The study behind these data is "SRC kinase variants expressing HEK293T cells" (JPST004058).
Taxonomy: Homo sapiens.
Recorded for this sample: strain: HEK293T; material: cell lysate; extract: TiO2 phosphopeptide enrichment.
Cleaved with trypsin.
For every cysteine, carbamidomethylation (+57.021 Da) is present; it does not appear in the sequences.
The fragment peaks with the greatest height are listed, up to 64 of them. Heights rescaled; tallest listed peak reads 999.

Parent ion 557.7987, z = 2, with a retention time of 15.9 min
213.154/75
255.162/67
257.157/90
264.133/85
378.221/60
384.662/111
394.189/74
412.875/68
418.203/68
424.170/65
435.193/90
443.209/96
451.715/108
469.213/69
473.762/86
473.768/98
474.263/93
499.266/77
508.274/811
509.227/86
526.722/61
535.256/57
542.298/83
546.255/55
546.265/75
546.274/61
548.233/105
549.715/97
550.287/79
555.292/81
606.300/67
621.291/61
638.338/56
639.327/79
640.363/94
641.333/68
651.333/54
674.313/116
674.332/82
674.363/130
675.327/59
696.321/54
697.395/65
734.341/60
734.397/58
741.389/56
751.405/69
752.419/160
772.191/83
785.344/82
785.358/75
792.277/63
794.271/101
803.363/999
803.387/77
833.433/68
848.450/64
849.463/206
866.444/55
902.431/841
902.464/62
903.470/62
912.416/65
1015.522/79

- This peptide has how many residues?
  Residue count: 9.

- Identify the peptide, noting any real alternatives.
  VLVEQQQDR, 0.99

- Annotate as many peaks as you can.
  418.20 = y3 +QDR | 546.27 = y4 +Q | 674.31 = y5 +Q | 803.36 = y6 +E | 902.43 = y7 +V | 451.72 = y7++ | 1015.52 = y8 +L | 697.40 = b6 | 785.36 = y6-H2O | 443.21 = y7-NH3++ | 499.27 = y8-H2O++

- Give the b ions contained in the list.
  b6.

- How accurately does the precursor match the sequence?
  Computed m/z 557.7962, giving +4.5 ppm error.